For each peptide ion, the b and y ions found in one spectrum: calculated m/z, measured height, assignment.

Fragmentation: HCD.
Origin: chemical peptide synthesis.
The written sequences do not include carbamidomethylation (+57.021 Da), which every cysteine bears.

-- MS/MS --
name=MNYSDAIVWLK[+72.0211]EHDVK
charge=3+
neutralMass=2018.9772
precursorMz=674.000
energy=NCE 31
# | mz | intensity | Ion
----- | ----- | ----- | -----
1 | 1126.589 | 999 | y8
2 | 246.091 | 895 | b2
3 | 1225.658 | 586 | y9
4 | 940.510 | 466 | y7
5 | 827.426 | 342 | y6
6 | 147.113 | 330 | y1
7 | 498.267 | 307 | y4
8 | 246.181 | 269 | y2
9 | 563.798 | 267 | y8++
10 | 806.422 | 229 | y13++
11 | 627.310 | 210 | y5
12 | 887.954 | 204 | y14++
13 | 669.874 | 119 | y10++
14 | 705.393 | 97 | y11++
15 | 361.208 | 84 | y3
16 | 613.332 | 76 | y9++
17 | 937.443 | 49 | b15++
18 | 1338.742 | 47 | y10
19 | 1524.806 | 42 | y12
20 | 414.217 | 34 | y6++
21 | 611.213 | 20 | b5
22 | 762.906 | 17 | y12++
23 | 496.186 | 11 | b4

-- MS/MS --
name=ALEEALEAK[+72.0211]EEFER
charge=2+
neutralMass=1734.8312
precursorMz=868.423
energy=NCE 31
# | mz | intensity | Ion
----- | ----- | ----- | -----
1 | 1109.511 | 999 | y8
2 | 980.468 | 835 | y7
3 | 185.128 | 654 | b2
4 | 1222.595 | 514 | y9
5 | 709.315 | 443 | y5
6 | 175.119 | 417 | y1
7 | 909.431 | 396 | y6
8 | 514.251 | 329 | b5
9 | 443.214 | 326 | b4
10 | 314.171 | 324 | b3
11 | 1422.675 | 244 | y11
12 | 451.230 | 227 | y3
13 | 1293.632 | 214 | y10
14 | 580.273 | 194 | y4
15 | 627.335 | 162 | b6
16 | 304.162 | 136 | y2
17 | 1551.717 | 76 | y12
18 | 756.377 | 29 | b7
19 | 1027.531 | 28 | b9
20 | 827.415 | 21 | b8
21 | 1156.573 | 10 | b10

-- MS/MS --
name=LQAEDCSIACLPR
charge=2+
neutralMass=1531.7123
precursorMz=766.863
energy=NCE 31
# | mz | intensity | Ion
----- | ----- | ----- | -----
1 | 272.172 | 999 | y2
2 | 1291.577 | 981 | y11
3 | 242.150 | 657 | b2
4 | 545.286 | 450 | y4
5 | 175.119 | 365 | y1
6 | 1220.540 | 324 | y10
7 | 1091.497 | 290 | y9
8 | 616.324 | 286 | y5
9 | 385.256 | 230 | y3
10 | 610.774 | 170 | y10++
11 | 313.187 | 138 | b3
12 | 816.440 | 113 | y7
13 | 557.257 | 66 | b5
14 | 546.252 | 55 | y9++
15 | 729.408 | 42 | y6

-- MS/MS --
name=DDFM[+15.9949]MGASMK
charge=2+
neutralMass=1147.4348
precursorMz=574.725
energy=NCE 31
# | mz | intensity | Ion
----- | ----- | ----- | -----
1 | 231.061 | 999 | b2
2 | 624.284 | 996 | y6
3 | 493.244 | 953 | y5
4 | 147.113 | 949 | y1
5 | 771.320 | 842 | y7
6 | 365.185 | 648 | y3
7 | 378.130 | 446 | b3
8 | 278.153 | 300 | y2
9 | 436.222 | 288 | y4
10 | 459.698 | 281 | y8++
11 | 918.388 | 200 | y8
12 | 386.164 | 179 | y7++
13 | 525.165 | 153 | b4
14 | 247.126 | 45 | y5++
15 | 656.205 | 20 | b5
16 | 784.264 | 16 | b7
17 | 1033.415 | 10 | y9

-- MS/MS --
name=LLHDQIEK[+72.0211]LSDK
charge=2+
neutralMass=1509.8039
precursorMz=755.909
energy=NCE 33
# | mz | intensity | Ion
----- | ----- | ----- | -----
1 | 642.825 | 999 | y10++
2 | 1147.584 | 560 | y9
3 | 349.172 | 380 | y3
4 | 364.234 | 302 | b3
5 | 849.446 | 216 | b7
6 | 462.256 | 204 | y4
7 | 662.372 | 198 | y5
8 | 1284.643 | 197 | y10
9 | 147.113 | 191 | y1
10 | 791.415 | 189 | y6
11 | 1032.557 | 186 | y8
12 | 262.140 | 185 | y2
13 | 904.499 | 180 | y7
14 | 607.320 | 145 | b5
15 | 699.367 | 131 | y11++
16 | 1049.563 | 109 | b8
17 | 479.261 | 104 | b4
18 | 720.404 | 93 | b6
19 | 1162.647 | 51 | b9
20 | 227.175 | 47 | b2
21 | 525.285 | 24 | b8++

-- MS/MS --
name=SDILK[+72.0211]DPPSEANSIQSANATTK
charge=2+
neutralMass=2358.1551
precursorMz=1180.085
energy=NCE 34
# | mz | intensity | Ion
----- | ----- | ----- | -----
1 | 316.150 | 999 | b3
2 | 808.400 | 780 | y16++
3 | 1615.792 | 621 | y16
4 | 429.234 | 467 | b4
5 | 692.357 | 172 | y7
6 | 1205.612 | 118 | y12
7 | 820.416 | 118 | y8
8 | 629.350 | 117 | b5
9 | 1020.532 | 115 | y10
10 | 534.288 | 114 | y5
11 | 1518.740 | 105 | y15
12 | 349.208 | 97 | y3
13 | 1730.819 | 92 | y17
14 | 420.245 | 72 | y4
15 | 933.500 | 71 | y9
16 | 1421.687 | 67 | y14
17 | 605.325 | 55 | y6
18 | 248.160 | 51 | y2
19 | 203.066 | 49 | b2
20 | 759.873 | 48 | y15++
21 | 744.377 | 47 | b6
22 | 147.113 | 41 | y1

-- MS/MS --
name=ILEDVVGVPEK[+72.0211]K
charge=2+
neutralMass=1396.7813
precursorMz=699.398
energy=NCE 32
# | mz | intensity | Ion
----- | ----- | ----- | -----
1 | 573.324 | 999 | y4
2 | 729.414 | 550 | y6
3 | 828.483 | 299 | y7
4 | 227.175 | 295 | b2
5 | 147.113 | 228 | y1
6 | 347.229 | 223 | y2
7 | 1171.620 | 195 | y10
8 | 471.245 | 144 | b4
9 | 356.218 | 138 | b3
10 | 570.313 | 126 | b5
11 | 1042.578 | 96 | y9
12 | 927.551 | 65 | y8
13 | 672.393 | 49 | y5
14 | 476.271 | 33 | y3
15 | 669.382 | 31 | b6
16 | 586.314 | 27 | y10++
17 | 1284.705 | 9 | y11
18 | 726.403 | 8 | b7
19 | 1251.683 | 8 | b11

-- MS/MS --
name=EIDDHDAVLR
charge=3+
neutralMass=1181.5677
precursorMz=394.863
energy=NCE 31
# | mz | intensity | Ion
----- | ----- | ----- | -----
1 | 288.203 | 999 | y2
2 | 175.119 | 903 | y1
3 | 470.728 | 455 | y8++
4 | 355.701 | 209 | y6++
5 | 573.336 | 160 | y5
6 | 243.134 | 111 | b2
7 | 458.309 | 107 | y4
8 | 413.214 | 92 | y7++
9 | 387.271 | 80 | y3
10 | 710.394 | 21 | y6
11 | 527.270 | 18 | y9++
12 | 194.139 | 10 | y3++
13 | 144.605 | 2 | y2++
14 | 940.448 | 1 | y8
15 | 725.274 | 1 | b6

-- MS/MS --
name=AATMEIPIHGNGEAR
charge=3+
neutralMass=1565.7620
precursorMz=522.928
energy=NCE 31
# | mz | intensity | Ion
----- | ----- | ----- | -----
1 | 475.744 | 999 | y9++
2 | 370.675 | 595 | y7++
3 | 950.480 | 503 | y9
4 | 175.119 | 408 | y1
5 | 603.284 | 402 | y6
6 | 532.286 | 335 | y10++
7 | 143.081 | 307 | b2
8 | 244.129 | 303 | b3
9 | 740.343 | 269 | y7
10 | 662.327 | 196 | y12++
11 | 246.156 | 193 | y2
12 | 432.220 | 150 | y4
13 | 596.807 | 120 | y11++
14 | 504.212 | 103 | b5
15 | 427.217 | 86 | y8++
16 | 853.427 | 73 | y8
17 | 546.263 | 52 | y5
18 | 712.851 | 40 | y13++
19 | 1063.564 | 26 | y10
20 | 482.750 | 19 | b9++
21 | 1192.578 | 9 | b12
22 | 1192.607 | 9 | y11
23 | 748.370 | 7 | y14++
24 | 827.433 | 7 | b8
25 | 302.146 | 6 | y6++
26 | 188.103 | 4 | y3++

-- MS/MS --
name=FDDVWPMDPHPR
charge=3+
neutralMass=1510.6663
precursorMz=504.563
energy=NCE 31
# | mz | intensity | Ion
----- | ----- | ----- | -----
1 | 506.283 | 999 | y4
2 | 378.130 | 662 | b3
3 | 849.404 | 626 | y7
4 | 253.645 | 428 | y4++
5 | 425.205 | 409 | y7++
6 | 263.103 | 343 | b2
7 | 272.172 | 343 | y2
8 | 621.310 | 207 | y5
9 | 518.245 | 199 | y8++
10 | 175.119 | 185 | y1
11 | 752.351 | 168 | y6
12 | 477.198 | 115 | b4
13 | 409.231 | 85 | y3
14 | 376.679 | 53 | y6++
15 | 1035.483 | 46 | y8
16 | 205.119 | 44 | y3++
17 | 625.293 | 34 | y10++
18 | 682.806 | 32 | y11++
19 | 1006.398 | 19 | b8
20 | 311.159 | 13 | y5++
21 | 760.330 | 9 | b6
22 | 567.779 | 2 | y9++